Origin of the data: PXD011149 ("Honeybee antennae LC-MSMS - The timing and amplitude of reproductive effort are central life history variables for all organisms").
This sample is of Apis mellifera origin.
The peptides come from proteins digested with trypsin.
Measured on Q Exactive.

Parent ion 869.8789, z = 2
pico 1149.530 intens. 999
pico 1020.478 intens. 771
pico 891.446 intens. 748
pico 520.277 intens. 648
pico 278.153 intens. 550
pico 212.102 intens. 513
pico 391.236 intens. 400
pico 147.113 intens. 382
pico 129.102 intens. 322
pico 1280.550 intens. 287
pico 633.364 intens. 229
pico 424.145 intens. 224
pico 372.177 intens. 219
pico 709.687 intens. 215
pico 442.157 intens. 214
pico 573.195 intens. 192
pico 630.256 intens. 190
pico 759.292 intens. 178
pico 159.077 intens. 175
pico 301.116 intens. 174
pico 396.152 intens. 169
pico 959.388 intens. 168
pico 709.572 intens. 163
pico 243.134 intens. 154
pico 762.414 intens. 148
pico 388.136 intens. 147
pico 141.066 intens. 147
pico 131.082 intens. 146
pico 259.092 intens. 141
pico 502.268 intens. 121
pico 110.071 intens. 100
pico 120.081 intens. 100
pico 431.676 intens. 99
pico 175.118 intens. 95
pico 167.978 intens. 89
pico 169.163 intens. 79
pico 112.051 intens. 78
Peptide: GTADNMEEEEIEIMK
Certainty: 99%
Theoretical neutral mass: 1737.7437 Da
Precursor error: -0.3 ppm
Bonds covered: 11 of 14
Measured neutral mass: 1737.743 Da
Order not fixed by the main ion series: G1-T2, A3-N5
Annotation: 129.102 [y1-18], 131.082 [a2], 141.066 [b2-18], 147.113 [y1], 159.077 [b2], 212.102 [b3-18], 243.134 [internal EI], 259.092 [internal EE], 278.153 [y2], 301.116 [internal ADN], 372.177 [internal EEI], 388.136 [internal EEE], 391.236 [y3], 442.157 [b5-17], 502.268 [y4-18], 520.277 [y4], 573.195 [b6-17], 633.364 [y5], 762.414 [y6], 891.446 [y7], 1020.478 [y8], 1149.530 [y9], 1280.550 [y10]